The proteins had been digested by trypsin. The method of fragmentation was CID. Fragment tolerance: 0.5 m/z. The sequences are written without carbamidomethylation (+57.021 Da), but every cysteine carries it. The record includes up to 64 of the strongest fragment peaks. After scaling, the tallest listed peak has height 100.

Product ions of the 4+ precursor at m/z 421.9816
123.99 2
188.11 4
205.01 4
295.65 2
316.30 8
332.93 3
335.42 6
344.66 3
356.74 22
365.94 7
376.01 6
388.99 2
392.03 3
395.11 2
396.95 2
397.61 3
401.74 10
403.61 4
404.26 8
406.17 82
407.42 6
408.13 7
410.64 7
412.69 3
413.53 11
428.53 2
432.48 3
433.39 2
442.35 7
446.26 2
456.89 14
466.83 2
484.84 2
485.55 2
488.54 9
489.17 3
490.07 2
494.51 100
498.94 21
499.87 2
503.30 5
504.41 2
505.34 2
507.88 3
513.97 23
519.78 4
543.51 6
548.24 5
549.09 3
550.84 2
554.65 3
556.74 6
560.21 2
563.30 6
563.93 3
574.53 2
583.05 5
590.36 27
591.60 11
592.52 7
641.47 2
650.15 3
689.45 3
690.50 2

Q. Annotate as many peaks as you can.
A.
mz,ion
404.26,y3+
503.30,y4+
590.36,y5+
689.45,y6+
401.74,y7++
513.97,y9++
456.89,y12+++
494.51,y13+++
205.01,b2+
560.21,b5+
498.94,b9++
488.54,y13-H2O+++
504.41,y4+ isotope

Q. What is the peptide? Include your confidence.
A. GM[Oxidation]INKVSHLVSVKEQ - 99%

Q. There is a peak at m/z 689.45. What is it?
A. The ion y6+ gives the peak at m/z 689.45; it corresponds to the last 6 residues (VSVKEQ), charge 1+.

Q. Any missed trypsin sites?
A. 2 in total, after K5 and K13.